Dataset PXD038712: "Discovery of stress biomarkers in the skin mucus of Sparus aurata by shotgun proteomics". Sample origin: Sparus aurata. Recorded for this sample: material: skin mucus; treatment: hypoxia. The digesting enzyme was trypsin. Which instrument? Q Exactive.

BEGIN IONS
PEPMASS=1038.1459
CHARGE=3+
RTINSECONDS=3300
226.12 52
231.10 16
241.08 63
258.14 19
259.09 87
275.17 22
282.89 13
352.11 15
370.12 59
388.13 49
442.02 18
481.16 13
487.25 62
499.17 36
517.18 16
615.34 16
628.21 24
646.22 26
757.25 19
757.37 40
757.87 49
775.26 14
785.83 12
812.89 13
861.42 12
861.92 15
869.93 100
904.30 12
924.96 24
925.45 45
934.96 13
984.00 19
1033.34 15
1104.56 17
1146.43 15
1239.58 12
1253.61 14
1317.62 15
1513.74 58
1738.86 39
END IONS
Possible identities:
1. EEEEEEEEIVQPQPVNETQTEKPDQK selected as M+1 | 90%
PTMs: none; Backbone bonds with an ion: 14 of 25; Order not shown by the fragments: V10-Q11, P12-Q13, P14-V15, N16-E21, P23-D24, Q25-K26
Ions assigned:
int(QP) 226.12
a2 231.10
b2-18 241.08
y2-17 258.14
b2 259.09
y2 275.17
b3-18 370.12
b3 388.13
y4 487.25
b4-18 499.17
b4 517.18
y5 615.34
b5-18 628.21
b5 646.22
b6-18 757.25
y13^2 757.37
y13^2+i 757.87
b6 775.26
y14-17^2 812.89
y15-17^2 861.42
y15-17^2+i 861.92
y15^2 869.93
b7 904.30
y16-18^2 924.96
y16-17^2 925.45
b8 1033.34
y19^2 1104.56
b9 1146.43
y11 1317.62
y13 1513.74
y15 1738.86